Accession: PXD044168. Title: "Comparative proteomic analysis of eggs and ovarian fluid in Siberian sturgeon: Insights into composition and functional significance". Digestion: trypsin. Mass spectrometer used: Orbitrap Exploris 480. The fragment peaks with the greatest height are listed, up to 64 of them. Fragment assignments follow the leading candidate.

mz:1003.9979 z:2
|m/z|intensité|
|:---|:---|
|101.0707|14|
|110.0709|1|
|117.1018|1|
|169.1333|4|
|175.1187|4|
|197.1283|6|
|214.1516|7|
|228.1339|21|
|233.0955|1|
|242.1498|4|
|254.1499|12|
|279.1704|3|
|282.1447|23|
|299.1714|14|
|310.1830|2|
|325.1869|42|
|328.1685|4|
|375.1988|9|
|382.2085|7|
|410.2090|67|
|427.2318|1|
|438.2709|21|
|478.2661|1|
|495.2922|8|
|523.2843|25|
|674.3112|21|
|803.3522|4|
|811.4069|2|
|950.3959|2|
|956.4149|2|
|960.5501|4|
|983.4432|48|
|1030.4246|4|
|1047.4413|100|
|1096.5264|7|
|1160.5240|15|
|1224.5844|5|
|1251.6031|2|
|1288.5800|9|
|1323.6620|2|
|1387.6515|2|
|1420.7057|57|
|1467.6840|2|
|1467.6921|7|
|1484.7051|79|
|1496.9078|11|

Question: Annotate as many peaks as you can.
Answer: y(1)+ = 175.1187 | y(3)+ = 375.1988 | y(6)+ = 674.3112 | y(7)+ = 803.3522 | y(8)+ = 950.3959 | y(9)+ = 1047.4413 | y(10)+ = 1160.5240 | y(11)+ = 1288.5800 | y(12)+ = 1387.6515 | y(13)+ = 1484.7051 | b(3)+ = 282.1447 | b(5)+ = 523.2843 | b(9)+ = 960.5501 | y(9)-CH4SO+ = 983.4432 | y(10)-CH4SO+ = 1096.5264 | y(11)-CH4SO+ = 1224.5844 | y(12)-CH4SO+ = 1323.6620 | y(13)-CH4SO+ = 1420.7057 | y(13)-NH3+ = 1467.6840 | a(3)+ = 254.1499 | a(5)+ = 495.2922 | int. PV-CO = 169.1333 | int. PV = 197.1283 | int. VQ = 228.1339 | int. QI = 242.1498 | int. AVQ = 299.1714 | int. PVQ = 325.1869 | int. VQIP = 438.2709 | Q immonium = 101.0707

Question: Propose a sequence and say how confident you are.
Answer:
#1 (-17.03)-QAVQIPVQIPM(+15.99)EPSDAER - near certain, 99%